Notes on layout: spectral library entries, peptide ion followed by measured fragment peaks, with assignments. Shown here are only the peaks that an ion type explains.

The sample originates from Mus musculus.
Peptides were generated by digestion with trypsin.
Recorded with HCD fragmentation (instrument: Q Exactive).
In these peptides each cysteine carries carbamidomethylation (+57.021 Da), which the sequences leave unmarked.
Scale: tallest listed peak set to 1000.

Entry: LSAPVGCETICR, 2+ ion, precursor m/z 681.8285
```text
* 133.0430 39 imm. C(cam)
* 141.1023 65 int. AP-CO
* 158.0927 25 y1-NH3+
* 159.0762 28 int. SA
* 169.0977 100 int. AP
* 169.1335 443 int. PV-CO
* 173.1288 68 a2+
* 175.1190 133 y1+
* 183.1128 304 b2-H2O+
* 197.1286 142 int. PV
* 201.1234 90 b2+
* 215.1389 24 int. TI
* 218.0592 24 int. GC
* 244.1661 41 a3+
* 254.1496 153 b3-H2O+
* 318.1232 44 y2-NH3+
* 335.1485 69 y2+
* 448.2336 34 y3+
* 543.2229 33 int. PVGCE
* 546.2527 188 y9++
* 549.2808 141 y4+
* 678.3243 113 y5+
* 838.3538 134 y6+
* 895.3762 1000 y7+
* 994.4446 367 y8+
* 1073.4966 23 y9-H2O+
* 1074.4807 34 y9-NH3+
* 1091.4974 427 y9+
* 1162.5358 63 y10+
* 1249.5643 59 y11+
```
ID confidence: 99%

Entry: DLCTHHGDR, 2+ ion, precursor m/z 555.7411
```text
* 133.0435 429 imm. C(cam)
* 175.1189 1000 y1+
* 201.1238 857 a2+
* 229.1192 105 b2+
* 242.6151 80 y4++
* 311.1463 100 y5++
* 347.1664 377 y3+
* 441.6833 124 y7++
* 467.2020 89 y4-NH3+
* 484.2281 780 y4+
* 621.2856 412 y5+
* 722.3317 423 y6+
* 882.3602 276 y7+
```
ID confidence: 99%

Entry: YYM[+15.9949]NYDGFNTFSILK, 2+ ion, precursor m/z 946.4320
```text
* 120.0810 494 imm. F
* 129.1024 189 y1-H2O+
* 130.0863 113 y1-NH3+
* 136.0758 1000 imm. Y
* 147.1127 258 y1+
* 201.1233 123 int. SI
* 242.1861 44 y2-H2O+
* 260.1972 261 y2+
* 262.0862 270 int. M[+15.9949]N
* 299.1386 479 a2+
* 311.1056 80 int. YM[+15.9949]
* 327.1331 155 b2+
* 373.2775 72 y3+
* 410.1707 121 b3-CH4SO+
* 425.1500 195 int. YM[+15.9949]N
* 460.3127 204 y4+
* 474.1685 161 b3+
* 588.2069 72 b4+
* 607.3788 116 y5+
* 708.4255 110 y6+
* 822.4672 159 y7+
* 1026.5608 314 y9+
* 1141.5963 343 y10+
* 1304.6422 98 y11+
* 1418.6880 148 y12+
```
ID confidence: 99%

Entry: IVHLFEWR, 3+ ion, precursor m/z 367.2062
```text
* 120.0808 424 imm. F
* 158.0924 161 y1-NH3+
* 159.0916 94 imm. W
* 175.1191 353 y1+
* 209.1396 241 int. VH-CO
* 223.1541 352 int. HL-CO
* 237.1340 827 int. VH
* 251.1498 274 int. HL
* 344.1694 165 y2-NH3+
* 350.2176 510 b3+
* 361.1987 735 y2+
* 444.2297 195 y6++
* 490.2420 86 y3+
* 637.3108 576 y4+
* 750.3941 1000 y5+
```
ID confidence: 99%

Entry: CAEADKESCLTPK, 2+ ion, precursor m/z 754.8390
```text
* 129.1025 452 y1-H2O+
* 130.0866 126 y1-NH3+
* 133.0432 203 a1+
* 147.1129 358 y1+
* 201.0865 55 int. AE
* 204.0805 577 a2+
* 226.1551 243 y2-H2O+
* 232.0755 462 b2+
* 240.1348 62 int. KE-H2O
* 244.1656 1000 y2+
* 258.1452 32 int. KE
* 345.2129 142 y3+
* 361.1172 415 b3+
* 432.1548 72 b4+
* 440.2869 69 y4-H2O+
* 462.2020 29 int. SCLT
* 547.1835 86 b5+
* 705.3605 110 y6+
* 745.8328 57 prec-H2O++
* 746.3301 62 prec-NH3++
* 786.3073 30 b7-H2O+
* 804.3267 81 b7+
* 834.3937 170 y7+
* 891.3533 65 b8+
* 962.4929 129 y8+
* 1077.5233 117 y9+
* 1148.5591 145 y10+
* 1247.5027 32 b11-H2O+
* 1265.5137 37 b11+
* 1277.5959 100 y11+
```
ID confidence: 99%